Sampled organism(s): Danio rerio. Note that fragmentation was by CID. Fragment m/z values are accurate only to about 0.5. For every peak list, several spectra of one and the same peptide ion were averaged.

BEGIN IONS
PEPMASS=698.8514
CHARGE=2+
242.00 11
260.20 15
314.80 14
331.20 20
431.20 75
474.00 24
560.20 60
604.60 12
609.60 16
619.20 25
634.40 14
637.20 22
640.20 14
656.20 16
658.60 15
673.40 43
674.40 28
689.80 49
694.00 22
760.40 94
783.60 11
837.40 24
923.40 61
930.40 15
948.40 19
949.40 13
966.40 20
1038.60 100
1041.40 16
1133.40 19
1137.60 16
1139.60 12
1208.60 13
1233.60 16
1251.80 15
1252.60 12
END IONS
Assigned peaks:
  431.20 y4
  560.20 y5
  673.40 y6
  760.40 y7
  923.40 y8
  1038.60 y9
  1137.60 y10
  1208.60 y11
  260.20 b3
  474.00 b5
  637.20 b6
  837.40 b8
  966.40 b9
  242.00 b3-18
  619.20 b6-18
  948.40 b9-18
  1133.40 b11-18
  1233.60 b12-17
  331.20 a4
  689.80 precursor-18^2+
  949.40 b9-18 iso1
Ranked matches:
1. TSAVDYSIEGQVK (0.99)
Calculated mass: 1395.6882 Da
Matched intensity: 76%